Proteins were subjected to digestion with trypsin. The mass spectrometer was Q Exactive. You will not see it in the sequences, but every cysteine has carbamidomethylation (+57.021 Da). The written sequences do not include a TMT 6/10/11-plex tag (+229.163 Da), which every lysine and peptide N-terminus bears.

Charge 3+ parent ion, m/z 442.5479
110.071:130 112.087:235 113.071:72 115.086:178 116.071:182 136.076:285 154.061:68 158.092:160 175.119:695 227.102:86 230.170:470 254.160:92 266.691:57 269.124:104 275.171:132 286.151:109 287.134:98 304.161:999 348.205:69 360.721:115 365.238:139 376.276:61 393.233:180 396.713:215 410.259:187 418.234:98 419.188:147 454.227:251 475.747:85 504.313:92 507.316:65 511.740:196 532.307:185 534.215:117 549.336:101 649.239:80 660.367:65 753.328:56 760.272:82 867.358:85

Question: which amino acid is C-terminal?
Arginine, R.

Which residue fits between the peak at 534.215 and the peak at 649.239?
The match is aspartate (D): gap 115.024, residue mass 115.027.

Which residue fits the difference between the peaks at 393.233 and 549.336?
The gap equals 156.103 and corresponds to arginine (R), which has a residue mass of 156.101.

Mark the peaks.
{"y1": 175.119, "y2": 304.161, "y3": 419.188, "y4": 534.215, "y5": 649.239, "b1": 393.233, "b2": 549.336, "b2++": 275.171, "b4++": 396.713, "b5++": 454.227, "b6++": 511.740, "y1-NH3": 158.092, "y2-H2O": 286.151, "y2-NH3": 287.134, "y6-NH3": 760.272, "b2-NH3": 532.307, "b3-NH3": 660.367, "a1": 365.238, "imm R-NH3": 112.087, "imm Y": 136.076, "intact tag": 230.170}

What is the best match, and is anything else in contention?
1. YRQDDDQ(deam)R	very high

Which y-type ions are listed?
y1, y2, y3, y4 and y5.